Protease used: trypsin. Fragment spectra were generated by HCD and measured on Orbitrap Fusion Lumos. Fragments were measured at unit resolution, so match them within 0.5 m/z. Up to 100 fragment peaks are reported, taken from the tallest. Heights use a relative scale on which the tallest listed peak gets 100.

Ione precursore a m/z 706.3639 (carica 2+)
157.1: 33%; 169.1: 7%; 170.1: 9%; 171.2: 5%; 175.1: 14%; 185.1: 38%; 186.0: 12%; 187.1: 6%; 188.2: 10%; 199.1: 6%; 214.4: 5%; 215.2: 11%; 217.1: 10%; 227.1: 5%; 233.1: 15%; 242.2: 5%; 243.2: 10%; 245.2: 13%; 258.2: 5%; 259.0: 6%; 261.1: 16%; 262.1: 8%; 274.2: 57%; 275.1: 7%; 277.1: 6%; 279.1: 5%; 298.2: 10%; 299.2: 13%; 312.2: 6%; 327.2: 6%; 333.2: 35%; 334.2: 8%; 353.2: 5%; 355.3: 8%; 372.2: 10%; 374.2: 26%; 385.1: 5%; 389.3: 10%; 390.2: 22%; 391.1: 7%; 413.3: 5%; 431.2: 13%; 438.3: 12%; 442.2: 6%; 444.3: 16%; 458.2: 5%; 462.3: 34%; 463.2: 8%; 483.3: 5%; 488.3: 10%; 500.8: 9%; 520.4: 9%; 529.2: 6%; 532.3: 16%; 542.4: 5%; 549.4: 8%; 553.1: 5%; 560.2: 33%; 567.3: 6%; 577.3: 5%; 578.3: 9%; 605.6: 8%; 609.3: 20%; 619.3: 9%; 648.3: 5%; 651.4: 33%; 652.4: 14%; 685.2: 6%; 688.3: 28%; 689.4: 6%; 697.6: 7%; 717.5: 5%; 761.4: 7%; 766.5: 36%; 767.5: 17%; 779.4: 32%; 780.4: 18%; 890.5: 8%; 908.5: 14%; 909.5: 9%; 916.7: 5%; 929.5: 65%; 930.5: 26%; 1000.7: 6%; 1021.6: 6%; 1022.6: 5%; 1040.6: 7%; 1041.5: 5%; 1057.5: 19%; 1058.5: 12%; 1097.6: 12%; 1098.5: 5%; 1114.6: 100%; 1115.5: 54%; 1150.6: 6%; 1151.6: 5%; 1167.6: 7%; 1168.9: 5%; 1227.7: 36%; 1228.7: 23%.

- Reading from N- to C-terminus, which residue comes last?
  Arginine, symbol R.

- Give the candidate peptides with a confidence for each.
  ALLGQYDYVDVR [99%]

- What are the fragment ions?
  175.1 y1; 274.2 y2; 389.3 y3; 488.3 y4; 651.4 y5; 766.5 y6; 929.5 y7; 1057.5 y8; 1114.6 y9; 1227.7 y10; 185.1 b2; 298.2 b3; 355.3 b4; 483.3 b5; 761.4 b7; 372.2 y3-NH3; 1040.6 y8-NH3; 1097.6 y9-NH3; 157.1 a2 or y1-H2O; 652.4 y5 isotope; 767.5 y6 isotope; 930.5 y7 isotope; 1041.5 y8-NH3 isotope; 1058.5 y8 isotope; 1098.5 y9-NH3 isotope; 1115.5 y9 isotope; 1228.7 y10 isotope

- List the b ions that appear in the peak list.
  b2, b3, b4, b5 and b7.